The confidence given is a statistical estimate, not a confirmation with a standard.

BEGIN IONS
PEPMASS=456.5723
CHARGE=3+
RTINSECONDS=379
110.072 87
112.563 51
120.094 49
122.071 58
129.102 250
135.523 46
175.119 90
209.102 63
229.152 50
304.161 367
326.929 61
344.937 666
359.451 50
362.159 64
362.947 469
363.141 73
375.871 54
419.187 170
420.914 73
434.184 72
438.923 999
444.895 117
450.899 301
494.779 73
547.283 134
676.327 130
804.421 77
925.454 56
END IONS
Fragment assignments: 175.119 = y(1) +R, 304.161 = y(2) +E, 419.187 = y(3) +D, 547.283 = y(4) +K, 676.327 = y(5) +E, 804.421 = y(6) +K, 494.779 = y(8)++ +AL, 375.871 = y(9)+++ +H, 362.159 = b(3)-H2O, 363.141 = b(3)-NH3, 434.184 = b(4)-NH3, 450.899 = parent-NH3+++, 110.072 = Imm-H
Best candidate: QNHALKEKDER 0.99
Modifications: none
Mass error: -0.2 ppm
Bonds covered: 8 of 10
Organism: Bacillus atrophaeus
Order taken from the database: Q1-N2, A4-L5

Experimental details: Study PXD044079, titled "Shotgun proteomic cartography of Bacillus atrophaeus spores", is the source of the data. The sample was obtained from Bacillus atrophaeus ATCC 9372. Sample details: strain: ATCC 9372; material: spores; extract: SDS-PAGE single band, trypsin digest. Digestion was done with trypsin. Data acquired on Q Exactive HF.